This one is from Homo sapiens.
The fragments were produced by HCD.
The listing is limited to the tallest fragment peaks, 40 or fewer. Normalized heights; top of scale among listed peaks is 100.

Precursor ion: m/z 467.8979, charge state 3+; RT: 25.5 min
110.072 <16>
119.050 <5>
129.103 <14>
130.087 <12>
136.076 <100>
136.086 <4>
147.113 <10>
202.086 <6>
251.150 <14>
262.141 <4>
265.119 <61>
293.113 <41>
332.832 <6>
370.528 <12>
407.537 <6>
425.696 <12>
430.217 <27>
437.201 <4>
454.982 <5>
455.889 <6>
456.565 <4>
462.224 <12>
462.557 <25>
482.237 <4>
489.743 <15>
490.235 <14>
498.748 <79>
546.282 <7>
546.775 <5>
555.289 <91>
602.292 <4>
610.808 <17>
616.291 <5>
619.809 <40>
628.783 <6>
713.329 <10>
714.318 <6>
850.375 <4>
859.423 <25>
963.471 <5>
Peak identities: {"147.113": "y1 +K", "262.141": "y2 +D", "616.291": "y5 +PEQ", "859.423": "y7 +SR", "430.217": "y7^2+", "498.748": "y8^2+ +H", "332.832": "y8^3+", "555.289": "y9^2+ +L", "370.528": "y9^3+", "619.809": "y10^2+ +E", "293.113": "b2 +YE", "129.103": "y1-H2O", "130.087": "y1-NH3", "489.743": "y8-H2O^2+", "490.235": "y8-NH3^2+", "546.282": "y9-H2O^2+", "546.775": "y9-NH3^2+", "610.808": "y10-H2O^2+", "265.119": "a2", "462.224": "precursor-NH3^3+", "251.150": "int(LH)", "110.072": "H immonium", "136.076": "Y immonium"}
Ranked matches:
  YELHSRPEQDK, 0.99
Theoretical neutral mass: 1400.6684 Da; Mass error: +2.4 ppm; Intensity explained: 84%; Protein match: Dynactin subunit 2 (DCTN2, Q13561); Protein's organism: Homo sapiens; Measured neutral mass: 1400.672 Da; Stretches of unproven order: S5-R6, P7-Q9